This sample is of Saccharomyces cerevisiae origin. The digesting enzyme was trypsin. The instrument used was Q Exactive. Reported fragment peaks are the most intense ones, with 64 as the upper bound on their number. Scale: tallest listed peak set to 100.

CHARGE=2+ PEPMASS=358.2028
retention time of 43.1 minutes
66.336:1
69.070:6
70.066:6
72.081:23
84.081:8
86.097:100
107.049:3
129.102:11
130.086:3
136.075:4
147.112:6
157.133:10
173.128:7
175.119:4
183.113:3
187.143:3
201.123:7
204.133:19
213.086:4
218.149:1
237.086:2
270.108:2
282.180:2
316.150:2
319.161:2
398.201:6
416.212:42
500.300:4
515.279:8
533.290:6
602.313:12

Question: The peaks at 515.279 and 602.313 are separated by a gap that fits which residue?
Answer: Difference 87.034, in line with serine (S) (residue mass 87.032).

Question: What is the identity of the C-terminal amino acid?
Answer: Lysine [K].

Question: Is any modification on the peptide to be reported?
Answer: No, none to report.

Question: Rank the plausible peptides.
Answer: ISVPDGK
ID confidence: 99%

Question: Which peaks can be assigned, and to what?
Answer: y1 = 147.112, y2 = 204.133, y3 = 319.161, y4 = 416.212, y5 = 515.279, y6 = 602.313, b2 = 201.123, y1-H2O = 129.102, y1-NH3 = 130.086, y4-H2O = 398.201, b2-H2O = 183.113, b3-H2O = 282.180, a2 = 173.128, internal PD = 213.086, internal PDG = 270.108, P immonium = 70.066, V immonium = 72.081, K-NH3 immonium = 84.081, L/I immonium = 86.097

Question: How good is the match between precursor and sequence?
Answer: m/z (calc) = 358.2029; error = -0.2 ppm.